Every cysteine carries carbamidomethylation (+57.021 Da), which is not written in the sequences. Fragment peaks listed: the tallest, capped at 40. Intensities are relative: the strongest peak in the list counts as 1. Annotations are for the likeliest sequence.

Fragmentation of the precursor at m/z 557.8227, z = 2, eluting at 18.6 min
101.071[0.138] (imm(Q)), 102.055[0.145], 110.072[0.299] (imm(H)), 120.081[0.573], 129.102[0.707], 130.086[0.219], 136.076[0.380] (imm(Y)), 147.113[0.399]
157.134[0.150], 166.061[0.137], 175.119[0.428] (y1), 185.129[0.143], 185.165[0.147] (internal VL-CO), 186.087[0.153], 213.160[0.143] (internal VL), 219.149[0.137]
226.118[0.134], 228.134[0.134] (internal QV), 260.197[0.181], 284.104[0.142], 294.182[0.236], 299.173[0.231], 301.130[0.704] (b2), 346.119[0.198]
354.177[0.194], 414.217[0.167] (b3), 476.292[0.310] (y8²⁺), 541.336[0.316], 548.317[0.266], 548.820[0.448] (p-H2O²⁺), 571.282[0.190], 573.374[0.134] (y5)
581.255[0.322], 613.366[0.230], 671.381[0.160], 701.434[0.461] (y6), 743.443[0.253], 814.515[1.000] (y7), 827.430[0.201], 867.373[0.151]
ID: YHLQVSVLR
Certainty: secure
Formula: C51H83N15O13 | Theoretical neutral mass: 1113.6295 Da | Matched intensity: 44% | Bond coverage: 5 of 8 | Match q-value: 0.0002 | From protein: Na(+)-translocating NADH-quinone reductase subunit A (nqrA, Q9KPS1) | Position in protein: 319-327 | Residues the ladder does not order: V5-L8

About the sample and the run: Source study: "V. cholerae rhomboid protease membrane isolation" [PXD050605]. Organism(s): Vibrio cholerae O1 biovar El Tor str. N16961. Experimental condition: strain: N16961; material: membrane fraction; fraction: gel band 10. Digestion protease: trypsin. Run on Orbitrap Fusion Lumos.